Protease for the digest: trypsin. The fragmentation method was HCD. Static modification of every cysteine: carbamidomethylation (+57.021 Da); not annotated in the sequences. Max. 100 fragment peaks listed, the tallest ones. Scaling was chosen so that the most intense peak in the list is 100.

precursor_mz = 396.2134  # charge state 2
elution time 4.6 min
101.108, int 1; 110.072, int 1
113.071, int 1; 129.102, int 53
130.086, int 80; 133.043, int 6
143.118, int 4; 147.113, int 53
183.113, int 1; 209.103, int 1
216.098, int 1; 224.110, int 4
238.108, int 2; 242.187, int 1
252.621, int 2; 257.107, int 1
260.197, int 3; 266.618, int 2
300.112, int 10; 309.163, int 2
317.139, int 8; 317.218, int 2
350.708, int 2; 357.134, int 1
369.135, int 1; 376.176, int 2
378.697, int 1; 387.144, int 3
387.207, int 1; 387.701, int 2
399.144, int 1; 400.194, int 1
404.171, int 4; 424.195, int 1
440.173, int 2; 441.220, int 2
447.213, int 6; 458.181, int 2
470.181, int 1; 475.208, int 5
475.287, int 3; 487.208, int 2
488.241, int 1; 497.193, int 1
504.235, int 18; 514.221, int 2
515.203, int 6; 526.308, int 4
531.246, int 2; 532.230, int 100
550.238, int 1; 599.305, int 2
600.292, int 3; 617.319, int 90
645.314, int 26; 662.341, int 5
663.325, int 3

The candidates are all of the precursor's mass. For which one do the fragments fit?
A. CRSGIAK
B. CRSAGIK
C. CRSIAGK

Candidate B. Looking at matched b and y ions, we get 5 for A, 11 for B and 5 for C.

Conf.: 98%
Annotation:
101.108 Imm-K
129.102 y1-H2O
130.086 y1-NH3
133.043 a1
147.113 y1
216.098 internal-SAG
238.108 b4^2
242.187 y2-H2O
260.197 y2
266.618 b5^2
300.112 b2-NH3
317.139 b2
317.218 y3
376.176 a3
387.144 b3-NH3
387.207 prec-H2O^2
387.701 prec-NH3^2
404.171 b3
447.213 a4
458.181 b4-NH3
475.208 b4
475.287 y5
504.235 a5
514.221 b5-H2O
515.203 b5-NH3
532.230 b5
617.319 a6
645.314 b6